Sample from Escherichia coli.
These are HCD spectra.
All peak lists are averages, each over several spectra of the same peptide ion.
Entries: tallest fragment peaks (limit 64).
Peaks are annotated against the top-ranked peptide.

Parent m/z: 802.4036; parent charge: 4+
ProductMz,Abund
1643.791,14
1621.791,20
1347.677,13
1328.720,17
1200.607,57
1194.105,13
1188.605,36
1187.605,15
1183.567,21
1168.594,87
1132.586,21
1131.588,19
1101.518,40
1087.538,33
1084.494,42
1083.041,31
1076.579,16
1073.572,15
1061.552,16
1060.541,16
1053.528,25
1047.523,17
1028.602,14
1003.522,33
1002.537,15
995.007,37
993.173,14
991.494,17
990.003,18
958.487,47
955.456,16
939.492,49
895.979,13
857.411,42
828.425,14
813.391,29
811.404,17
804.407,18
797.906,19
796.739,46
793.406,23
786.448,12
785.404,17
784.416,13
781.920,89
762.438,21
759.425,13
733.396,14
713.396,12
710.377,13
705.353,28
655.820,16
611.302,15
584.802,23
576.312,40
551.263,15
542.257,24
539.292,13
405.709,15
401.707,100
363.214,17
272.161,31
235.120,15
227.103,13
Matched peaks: y5 = 576.312 | y6 +E = 705.353 | y7(2+) +P = 401.707 | y9 +GV = 958.487 | y10 +E = 1087.538 | y12 +KI = 1328.720 | y13(2+) +H = 733.396 | y14(2+) +P = 781.920 | y16(2+) +LD = 895.979 | y17(2+) +S = 939.492 | y27(3+) = 993.173 | b6 = 713.396 | b7 +N(deam) = 828.425 | b10 +GSE = 1101.518 | b10(2+) = 551.263 | b19(2+) = 1060.541 | b7-NH3 = 811.404 | b7-H2O(2+) = 405.709 | b10-NH3 = 1084.494 | b10-H2O(2+) = 542.257 | b11-NH3 = 1183.567 | b22-H2O(2+) = 1194.105 | prec-H2O(4+) = 797.906 | internal-PE = 227.103 | internal-PH = 235.120 | internal-PHK = 363.214
Best candidate: QTLVRN(deam)N(deam)GSEVQ(deam)SLDPHKIEGVPESNISR (fairly confident); or QTLVR(cit)N(deam)N(deam)GSEVQSLDPHKIEGVPESNISR (doubtful); or Q(deam)TLVRN(deam)N(deam)GSEVQSLDPHKIEGVPESNISR (doubtful)
Too few site-determining ions to place the modification firmly.
Modified residues: deamidation on N6, deamidation on N7 and deamidation on Q12
Elemental formula: C134H220N40O51
Explained intensity: 45%
Cleavages seen: 14 of 28
From protein: Periplasmic oligopeptide-binding protein OppA (oppA, P23843)
Position in protein: 39-67
Stretches of unproven order: Q1-T2, L3-N6, G8-E10, V11-Q12, L14-D15, K18-I19, G21-V22, S25-R29